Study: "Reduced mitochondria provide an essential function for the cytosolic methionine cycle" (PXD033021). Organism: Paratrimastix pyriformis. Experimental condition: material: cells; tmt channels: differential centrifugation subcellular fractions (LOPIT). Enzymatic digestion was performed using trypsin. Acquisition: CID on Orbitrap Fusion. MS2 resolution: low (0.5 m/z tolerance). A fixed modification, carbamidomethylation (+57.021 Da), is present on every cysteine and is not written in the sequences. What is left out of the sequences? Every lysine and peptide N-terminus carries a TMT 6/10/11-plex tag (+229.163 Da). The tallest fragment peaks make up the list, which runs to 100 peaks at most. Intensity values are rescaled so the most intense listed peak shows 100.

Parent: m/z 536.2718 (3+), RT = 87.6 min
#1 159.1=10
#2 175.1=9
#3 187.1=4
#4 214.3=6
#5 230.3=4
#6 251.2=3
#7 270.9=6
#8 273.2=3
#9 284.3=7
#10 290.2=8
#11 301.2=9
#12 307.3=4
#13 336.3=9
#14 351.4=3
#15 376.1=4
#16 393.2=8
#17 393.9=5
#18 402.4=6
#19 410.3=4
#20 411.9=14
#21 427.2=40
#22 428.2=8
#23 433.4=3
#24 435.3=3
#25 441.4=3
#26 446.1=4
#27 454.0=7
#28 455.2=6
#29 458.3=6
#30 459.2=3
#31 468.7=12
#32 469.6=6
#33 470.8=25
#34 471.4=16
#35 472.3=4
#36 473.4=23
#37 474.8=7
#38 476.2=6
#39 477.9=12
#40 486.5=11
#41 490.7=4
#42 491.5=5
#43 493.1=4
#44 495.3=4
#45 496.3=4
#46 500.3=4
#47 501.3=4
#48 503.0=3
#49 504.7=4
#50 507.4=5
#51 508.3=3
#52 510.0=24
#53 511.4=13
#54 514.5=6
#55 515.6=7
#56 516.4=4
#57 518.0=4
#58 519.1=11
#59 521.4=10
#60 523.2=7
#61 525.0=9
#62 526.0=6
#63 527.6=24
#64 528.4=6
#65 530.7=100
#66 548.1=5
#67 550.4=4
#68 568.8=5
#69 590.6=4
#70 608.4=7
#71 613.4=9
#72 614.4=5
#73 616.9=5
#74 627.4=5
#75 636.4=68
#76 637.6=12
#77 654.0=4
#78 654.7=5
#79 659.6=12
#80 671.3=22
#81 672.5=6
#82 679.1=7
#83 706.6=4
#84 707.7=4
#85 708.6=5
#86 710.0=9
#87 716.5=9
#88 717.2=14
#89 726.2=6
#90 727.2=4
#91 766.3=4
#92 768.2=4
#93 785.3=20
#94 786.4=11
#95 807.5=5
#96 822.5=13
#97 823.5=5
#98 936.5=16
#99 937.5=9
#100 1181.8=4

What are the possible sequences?
* ATAYWNMLHDR | almost certain

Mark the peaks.
mz,ion
530.7,prec-18^3
636.4,b4
427.2,y3
473.4,b3
671.3,y5
785.3,y6
936.5,b6
411.9,b5^2
717.2,b10^2
822.5,b5
468.7,b6^2
637.6,b4 M+1
659.6,b9^2
786.4,y6 M+1
486.5,y7^2
159.1,immonium W
301.2,b1
336.3,y5^2
175.1,y1
937.5,b6 M+1
428.2,y3 M+1
290.2,y2
393.2,y6^2
823.5,b5 M+1
654.0,y10^2

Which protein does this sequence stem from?
E3 ubiquitin-protein ligase HERC2 (PAPYR_6903, A0ABQ8UH86), residues 3367 to 3377.

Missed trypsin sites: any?
No site was missed.

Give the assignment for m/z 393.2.
It is y6^2 at m/z 393.2: the last 6 residues (NMLHDR), charge 2+.

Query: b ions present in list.
b1, b3, b4, b5, b6, b9 and b10.